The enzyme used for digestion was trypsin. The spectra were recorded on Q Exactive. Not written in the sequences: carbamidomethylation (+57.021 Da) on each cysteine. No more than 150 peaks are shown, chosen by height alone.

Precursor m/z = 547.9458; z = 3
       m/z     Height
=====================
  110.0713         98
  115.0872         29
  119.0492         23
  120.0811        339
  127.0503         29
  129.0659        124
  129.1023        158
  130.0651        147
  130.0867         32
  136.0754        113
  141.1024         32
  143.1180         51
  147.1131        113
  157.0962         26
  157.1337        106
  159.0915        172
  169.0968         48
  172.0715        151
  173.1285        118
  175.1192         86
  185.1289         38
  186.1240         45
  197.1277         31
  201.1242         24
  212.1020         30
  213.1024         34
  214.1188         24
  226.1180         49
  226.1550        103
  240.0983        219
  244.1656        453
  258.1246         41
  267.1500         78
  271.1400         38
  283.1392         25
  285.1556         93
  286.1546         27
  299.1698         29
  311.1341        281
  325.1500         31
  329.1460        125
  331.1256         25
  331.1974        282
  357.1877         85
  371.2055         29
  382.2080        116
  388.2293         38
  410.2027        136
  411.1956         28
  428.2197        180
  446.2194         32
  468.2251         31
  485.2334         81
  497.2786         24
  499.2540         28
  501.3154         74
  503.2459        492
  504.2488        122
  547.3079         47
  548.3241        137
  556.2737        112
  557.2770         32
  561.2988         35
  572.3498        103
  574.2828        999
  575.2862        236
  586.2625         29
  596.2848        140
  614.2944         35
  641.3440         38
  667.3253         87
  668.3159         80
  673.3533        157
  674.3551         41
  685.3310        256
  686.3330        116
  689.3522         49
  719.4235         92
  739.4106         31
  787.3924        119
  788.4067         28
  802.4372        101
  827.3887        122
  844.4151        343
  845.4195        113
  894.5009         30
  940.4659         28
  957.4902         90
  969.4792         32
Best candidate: EQAVWALGNVAGDSPK
Match probability: 0.99
PTMs: none | Chemical formula: C72H112N20O24 | Cleavages seen: 11 of 15 | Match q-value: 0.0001 | Neutral mass: 1640.816 Da | Residues the ladder does not order: E1-A3, V4-W5, G12-D13
Peak identities: 147.1131 [y1]; 244.1656 [y2]; 331.1974 [y3]; 503.2459 [y5]; 574.2828 [y6]; 673.3533 [y7]; 787.3924 [y8]; 844.4151 [y9]; 329.1460 [b3]; 614.2944 [b5]; 685.3310 [b6]; 969.4792 [b9]; 129.1023 [y1-H2O]; 130.0867 [y1-NH3]; 226.1550 [y2-H2O]; 157.0962 [y3-H2O++]; 485.2334 [y5-H2O]; 556.2737 [y6-H2O]; 827.3887 [y9-NH3]; 940.4659 [y10-NH3]; 240.0983 [b2-H2O]; 311.1341 [b3-H2O]; 410.2027 [b4-H2O]; 596.2848 [b5-H2O]; 667.3253 [b6-H2O]; 129.0659 [internal-AG]; 157.1337 [internal-AL-CO]; 172.0715 [internal-GN]; 185.1289 [internal-AL]; 186.1240 [internal-NV-CO]; 214.1188 [internal-NV]; 258.1246 [internal-WA]; 271.1400 [internal-GNV]; 285.1556 [internal-LGN]; 286.1546 [internal-VW]; 299.1698 [internal-QAV]; 331.1256 [internal-AGDS]; 371.2055 [internal-WAL]; 159.0915 [W immonium]; 504.2488 [y5 M+1]; 557.2770 [y6-H2O M+1]; 575.2862 [y6 M+1]; 674.3551 [y7 M+1]; 686.3330 [b6 M+1]; 845.4195 [y9 M+1]